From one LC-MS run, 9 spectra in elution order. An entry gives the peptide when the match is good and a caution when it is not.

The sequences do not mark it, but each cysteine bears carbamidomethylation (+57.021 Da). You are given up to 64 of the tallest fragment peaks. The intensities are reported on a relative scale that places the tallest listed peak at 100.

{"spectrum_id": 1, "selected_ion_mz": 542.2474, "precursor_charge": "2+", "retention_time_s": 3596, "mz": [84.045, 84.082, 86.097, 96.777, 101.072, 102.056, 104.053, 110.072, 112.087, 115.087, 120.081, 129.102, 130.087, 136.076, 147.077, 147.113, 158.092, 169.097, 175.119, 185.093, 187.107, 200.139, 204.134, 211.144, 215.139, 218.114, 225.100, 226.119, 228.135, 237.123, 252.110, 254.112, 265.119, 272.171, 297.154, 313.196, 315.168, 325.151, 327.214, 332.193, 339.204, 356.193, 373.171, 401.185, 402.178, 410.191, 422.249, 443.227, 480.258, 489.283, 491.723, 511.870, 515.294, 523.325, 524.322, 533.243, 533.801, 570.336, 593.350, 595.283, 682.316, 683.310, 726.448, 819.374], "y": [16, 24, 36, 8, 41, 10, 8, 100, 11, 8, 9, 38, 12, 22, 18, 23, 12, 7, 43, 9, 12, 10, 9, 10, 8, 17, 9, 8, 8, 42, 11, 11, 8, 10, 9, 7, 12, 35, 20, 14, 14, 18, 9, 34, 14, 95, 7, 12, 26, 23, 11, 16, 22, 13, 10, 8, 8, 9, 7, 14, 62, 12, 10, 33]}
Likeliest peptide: TYHSDGTFR - confident, 99%
Molecular formula: C47H66N14O16
Calculated monoisotopic mass: 1082.4781 Da
Matched peaks: 110.072 -> imm. H, 112.087 -> imm. R-NH3, 120.081 -> imm. F, 136.076 -> imm. Y, 158.092 -> y1-NH3+, 175.119 -> y1+, 225.100 -> int. HS, 237.123 -> a2+, 265.119 -> b2+, 401.185 -> y7-H2O++, 402.178 -> b3+, 410.191 -> y7++, 480.258 -> y4+, 491.723 -> y8++, 533.243 -> p-H2O++, 595.283 -> y5+, 682.316 -> y6+, 819.374 -> y7+

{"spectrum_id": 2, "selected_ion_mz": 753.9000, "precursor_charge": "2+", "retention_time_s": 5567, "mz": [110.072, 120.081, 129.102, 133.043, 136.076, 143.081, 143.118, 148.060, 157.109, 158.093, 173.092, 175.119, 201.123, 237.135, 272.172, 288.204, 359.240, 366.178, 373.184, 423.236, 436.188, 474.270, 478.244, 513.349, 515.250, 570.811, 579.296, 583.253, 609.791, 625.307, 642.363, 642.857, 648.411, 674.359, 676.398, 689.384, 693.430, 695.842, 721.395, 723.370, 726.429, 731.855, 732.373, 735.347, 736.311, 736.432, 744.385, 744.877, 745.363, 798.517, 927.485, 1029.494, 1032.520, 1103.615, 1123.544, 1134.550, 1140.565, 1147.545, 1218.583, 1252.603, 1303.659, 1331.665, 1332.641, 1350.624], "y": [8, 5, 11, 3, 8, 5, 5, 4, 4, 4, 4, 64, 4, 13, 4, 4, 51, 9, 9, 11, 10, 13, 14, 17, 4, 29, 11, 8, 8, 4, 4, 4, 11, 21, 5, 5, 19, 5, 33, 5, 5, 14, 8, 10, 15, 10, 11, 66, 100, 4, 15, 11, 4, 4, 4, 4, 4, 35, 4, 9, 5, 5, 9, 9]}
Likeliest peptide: VHEGRPNIEDAIR selected as M+1 - confident, 99%
Molecular formula: C63H104N22O21
Calculated monoisotopic mass: 1504.7746 Da
Matched peaks: 110.072 -> imm. H, 157.109 -> y1-H2O+, 158.093 -> y1-NH3+, 175.119 -> y1+, 237.135 -> b2+, 288.204 -> y2+, 359.240 -> y3+, 366.178 -> b3+, 474.270 -> y4+, 570.811 -> y10++, 579.296 -> b5+, 609.791 -> b11++, 744.385 -> p-H2O++, 744.877 -> p-NH3++, 927.485 -> y8+, 1032.520 -> b9+, 1147.545 -> b10+, 1218.583 -> b11+, 1331.665 -> b12+

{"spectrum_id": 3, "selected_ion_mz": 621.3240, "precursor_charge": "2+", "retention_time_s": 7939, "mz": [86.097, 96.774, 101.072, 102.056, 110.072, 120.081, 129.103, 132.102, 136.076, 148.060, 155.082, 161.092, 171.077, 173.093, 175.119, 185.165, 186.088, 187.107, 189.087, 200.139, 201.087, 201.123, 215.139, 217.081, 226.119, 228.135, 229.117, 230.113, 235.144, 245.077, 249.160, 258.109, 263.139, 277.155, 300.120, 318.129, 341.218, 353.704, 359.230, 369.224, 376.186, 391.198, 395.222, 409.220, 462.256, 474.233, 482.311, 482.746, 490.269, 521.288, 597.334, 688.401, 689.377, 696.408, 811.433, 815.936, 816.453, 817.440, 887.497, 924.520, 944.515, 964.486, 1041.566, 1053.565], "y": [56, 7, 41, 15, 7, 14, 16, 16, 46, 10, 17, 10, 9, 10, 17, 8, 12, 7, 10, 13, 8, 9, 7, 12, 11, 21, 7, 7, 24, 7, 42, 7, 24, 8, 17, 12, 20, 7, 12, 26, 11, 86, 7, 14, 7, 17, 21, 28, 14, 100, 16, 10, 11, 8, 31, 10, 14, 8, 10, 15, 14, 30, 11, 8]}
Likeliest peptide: no confident match

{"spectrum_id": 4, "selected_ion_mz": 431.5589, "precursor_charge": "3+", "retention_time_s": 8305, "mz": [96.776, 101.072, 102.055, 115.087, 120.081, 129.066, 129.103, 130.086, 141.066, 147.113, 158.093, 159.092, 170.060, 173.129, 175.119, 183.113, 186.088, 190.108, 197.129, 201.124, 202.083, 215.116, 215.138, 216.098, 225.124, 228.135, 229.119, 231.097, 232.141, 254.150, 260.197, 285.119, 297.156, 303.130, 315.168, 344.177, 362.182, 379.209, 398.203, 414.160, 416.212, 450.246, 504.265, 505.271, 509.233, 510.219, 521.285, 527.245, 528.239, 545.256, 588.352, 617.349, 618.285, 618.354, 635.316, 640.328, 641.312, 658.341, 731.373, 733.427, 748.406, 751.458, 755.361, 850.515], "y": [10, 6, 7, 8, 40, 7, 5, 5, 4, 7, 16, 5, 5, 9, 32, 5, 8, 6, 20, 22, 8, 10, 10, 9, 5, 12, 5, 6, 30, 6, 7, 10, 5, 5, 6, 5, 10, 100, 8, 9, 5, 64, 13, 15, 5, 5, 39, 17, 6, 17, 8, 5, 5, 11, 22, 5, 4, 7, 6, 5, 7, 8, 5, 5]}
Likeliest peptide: LSNTELNAAFGR - confident, 99%
Molecular formula: C55H89N17O19
Calculated monoisotopic mass: 1291.6521 Da
Matched peaks: 102.055 -> imm. E, 120.081 -> imm. F, 158.093 -> y1-NH3+, 173.129 -> a2+, 175.119 -> y1+, 183.113 -> b2-H2O+, 186.088 -> int. NA, 190.108 -> y3++, 201.124 -> b2+, 202.083 -> int. SN, 215.116 -> y2-NH3+, 216.098 -> int. NT, 228.135 -> int. LN, 231.097 -> int. TE, 232.141 -> y2+, 285.119 -> int. SNT-H2O, 297.156 -> b3-H2O+, 303.130 -> int. SNT, 315.168 -> b3+, 362.182 -> y3-NH3+, 379.209 -> y3+, 398.203 -> b4-H2O+, 416.212 -> b4+, 450.246 -> y4+, 521.285 -> y5+, 527.245 -> b5-H2O+, 545.256 -> b5+, 640.328 -> b6-H2O+, 641.312 -> b6-NH3+, 658.341 -> b6+, 748.406 -> y7+, 755.361 -> b7-NH3+

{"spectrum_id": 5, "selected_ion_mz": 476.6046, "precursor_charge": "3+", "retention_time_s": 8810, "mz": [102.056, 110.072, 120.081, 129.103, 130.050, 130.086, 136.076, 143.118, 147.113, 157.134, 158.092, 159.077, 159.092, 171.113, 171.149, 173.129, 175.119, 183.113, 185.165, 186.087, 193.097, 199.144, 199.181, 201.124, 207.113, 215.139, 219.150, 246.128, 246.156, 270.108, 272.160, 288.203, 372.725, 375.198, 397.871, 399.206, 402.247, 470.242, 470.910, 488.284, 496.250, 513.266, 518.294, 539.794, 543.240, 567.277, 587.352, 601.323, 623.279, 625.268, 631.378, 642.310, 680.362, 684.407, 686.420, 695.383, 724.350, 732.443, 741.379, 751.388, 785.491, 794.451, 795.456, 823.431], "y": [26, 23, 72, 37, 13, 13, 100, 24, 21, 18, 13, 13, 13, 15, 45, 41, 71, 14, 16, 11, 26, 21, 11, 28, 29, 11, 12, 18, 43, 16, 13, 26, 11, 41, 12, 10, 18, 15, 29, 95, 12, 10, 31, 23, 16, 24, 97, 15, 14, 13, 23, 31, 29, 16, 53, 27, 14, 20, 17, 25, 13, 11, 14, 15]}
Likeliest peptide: VVANEEVVVLEAR selected as M+1 - confident, 99%
Molecular formula: C62H107N17O21
Calculated monoisotopic mass: 1425.7827 Da
Matched peaks: 102.056 -> imm. E, 158.092 -> y1-NH3+, 171.149 -> a2+, 175.119 -> y1+, 199.144 -> b2+, 246.156 -> y2+, 375.198 -> y3+, 488.284 -> y4+, 513.266 -> b5+, 587.352 -> y5+, 642.310 -> b6+, 686.420 -> y6+, 724.350 -> b7-NH3+, 741.379 -> b7+, 785.491 -> y7+

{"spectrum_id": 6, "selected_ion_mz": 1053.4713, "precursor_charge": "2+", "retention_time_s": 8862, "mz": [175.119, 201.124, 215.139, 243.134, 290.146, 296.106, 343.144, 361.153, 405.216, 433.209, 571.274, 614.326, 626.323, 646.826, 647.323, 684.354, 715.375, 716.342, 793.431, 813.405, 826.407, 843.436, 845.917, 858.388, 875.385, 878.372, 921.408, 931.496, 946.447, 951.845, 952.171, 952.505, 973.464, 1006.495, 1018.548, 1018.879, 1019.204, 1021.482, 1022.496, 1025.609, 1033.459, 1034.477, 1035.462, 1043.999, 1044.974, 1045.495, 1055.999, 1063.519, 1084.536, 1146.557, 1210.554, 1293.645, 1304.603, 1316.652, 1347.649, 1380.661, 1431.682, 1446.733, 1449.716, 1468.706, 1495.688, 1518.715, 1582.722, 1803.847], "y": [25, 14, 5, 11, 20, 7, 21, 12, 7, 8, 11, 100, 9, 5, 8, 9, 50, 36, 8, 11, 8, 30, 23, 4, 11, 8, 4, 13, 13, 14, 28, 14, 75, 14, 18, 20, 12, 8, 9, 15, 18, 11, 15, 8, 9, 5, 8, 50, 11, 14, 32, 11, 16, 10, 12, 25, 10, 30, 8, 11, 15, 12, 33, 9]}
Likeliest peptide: LSCYSDGLM[+15.9949]GYQTPNIDR - confident, 99%
Molecular formula: C88H136N24O32S2
Calculated monoisotopic mass: 2104.9194 Da
Matched peaks: 175.119 -> y1+, 201.124 -> b2+, 290.146 -> y2+, 343.144 -> b3-H2O+, 361.153 -> b3+, 614.326 -> y5+, 715.375 -> y6+, 826.407 -> y7-NH3+, 843.436 -> y7+, 878.372 -> b8-H2O+, 1006.495 -> y8+, 1063.519 -> y9+, 1146.557 -> y10-CH4SO+, 1210.554 -> y10+, 1380.661 -> y12+, 1431.682 -> y13-CH4SO+, 1495.688 -> y13+, 1518.715 -> y14-CH4SO+, 1582.722 -> y14+

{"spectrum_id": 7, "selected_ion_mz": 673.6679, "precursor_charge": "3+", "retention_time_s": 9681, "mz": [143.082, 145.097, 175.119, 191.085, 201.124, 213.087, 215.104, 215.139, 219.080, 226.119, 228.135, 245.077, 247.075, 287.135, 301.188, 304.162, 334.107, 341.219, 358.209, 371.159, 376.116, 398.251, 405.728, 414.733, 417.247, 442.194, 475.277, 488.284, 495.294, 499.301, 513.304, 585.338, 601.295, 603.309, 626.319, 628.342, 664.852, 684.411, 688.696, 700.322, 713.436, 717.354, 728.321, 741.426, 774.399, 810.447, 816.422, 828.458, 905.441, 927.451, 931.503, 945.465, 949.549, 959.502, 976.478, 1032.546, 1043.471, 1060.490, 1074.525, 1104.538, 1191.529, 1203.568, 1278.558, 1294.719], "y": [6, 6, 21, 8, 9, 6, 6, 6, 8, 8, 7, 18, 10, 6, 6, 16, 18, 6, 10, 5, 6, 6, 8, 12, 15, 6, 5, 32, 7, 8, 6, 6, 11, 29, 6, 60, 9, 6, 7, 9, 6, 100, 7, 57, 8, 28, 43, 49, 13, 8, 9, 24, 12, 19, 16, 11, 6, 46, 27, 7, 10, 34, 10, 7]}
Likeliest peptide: unknown

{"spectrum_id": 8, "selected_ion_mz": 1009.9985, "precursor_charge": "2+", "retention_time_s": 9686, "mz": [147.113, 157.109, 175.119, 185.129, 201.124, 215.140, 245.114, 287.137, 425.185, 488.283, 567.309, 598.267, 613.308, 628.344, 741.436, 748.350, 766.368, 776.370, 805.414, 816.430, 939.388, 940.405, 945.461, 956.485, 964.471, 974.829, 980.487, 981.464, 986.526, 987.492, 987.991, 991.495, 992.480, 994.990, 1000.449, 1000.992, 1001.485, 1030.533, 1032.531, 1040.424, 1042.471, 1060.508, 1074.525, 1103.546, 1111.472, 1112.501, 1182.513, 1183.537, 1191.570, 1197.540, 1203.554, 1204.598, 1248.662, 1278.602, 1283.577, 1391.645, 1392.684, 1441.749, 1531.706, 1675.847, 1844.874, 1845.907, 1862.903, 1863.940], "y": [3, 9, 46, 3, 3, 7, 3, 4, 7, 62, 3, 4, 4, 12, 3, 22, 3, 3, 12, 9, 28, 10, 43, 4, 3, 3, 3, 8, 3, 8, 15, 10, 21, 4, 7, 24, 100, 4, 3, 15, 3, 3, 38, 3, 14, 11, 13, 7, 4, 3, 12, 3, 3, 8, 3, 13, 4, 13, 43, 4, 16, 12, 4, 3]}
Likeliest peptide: RNLTE[+14.0157]ISMDEINDAIDR - unlikely, 35%; or other - likely, 65%
Matched peaks: 157.109 -> y1-H2O+, 175.119 -> y1+, 185.129 -> int. AI, 201.124 -> int. IS, 215.140 -> int. LT, 245.114 -> int. TE[+14.0157], 628.344 -> b5+, 741.436 -> b6+, 816.430 -> y7+, 945.461 -> y8+, 1000.992 -> p-H2O++, 1001.485 -> p-NH3++, 1042.471 -> y9-H2O+, 1060.508 -> y9+, 1074.525 -> b9+, 1203.554 -> b10+, 1391.645 -> y12+, 1844.874 -> b16+, 1862.903 -> y16+

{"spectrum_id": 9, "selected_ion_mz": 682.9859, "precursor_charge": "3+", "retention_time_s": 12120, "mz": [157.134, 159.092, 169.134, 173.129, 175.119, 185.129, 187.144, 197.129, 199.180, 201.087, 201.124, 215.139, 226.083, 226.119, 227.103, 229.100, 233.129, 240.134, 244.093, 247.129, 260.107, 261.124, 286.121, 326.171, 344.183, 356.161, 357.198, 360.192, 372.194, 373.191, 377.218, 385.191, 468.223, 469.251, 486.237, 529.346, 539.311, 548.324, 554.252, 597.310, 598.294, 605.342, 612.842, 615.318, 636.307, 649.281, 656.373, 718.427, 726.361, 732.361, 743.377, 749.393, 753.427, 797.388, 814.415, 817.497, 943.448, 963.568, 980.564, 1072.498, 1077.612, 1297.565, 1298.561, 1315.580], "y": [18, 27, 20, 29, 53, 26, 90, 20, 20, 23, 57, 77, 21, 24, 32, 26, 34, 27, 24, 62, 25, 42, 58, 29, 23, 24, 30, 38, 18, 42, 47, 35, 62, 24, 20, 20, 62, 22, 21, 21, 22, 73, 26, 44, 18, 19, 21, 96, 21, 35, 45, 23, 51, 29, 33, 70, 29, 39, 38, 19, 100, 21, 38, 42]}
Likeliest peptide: no confident match

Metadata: Peptides were generated by digestion with trypsin. Note that the data were acquired on Q Exactive with HCD fragmentation.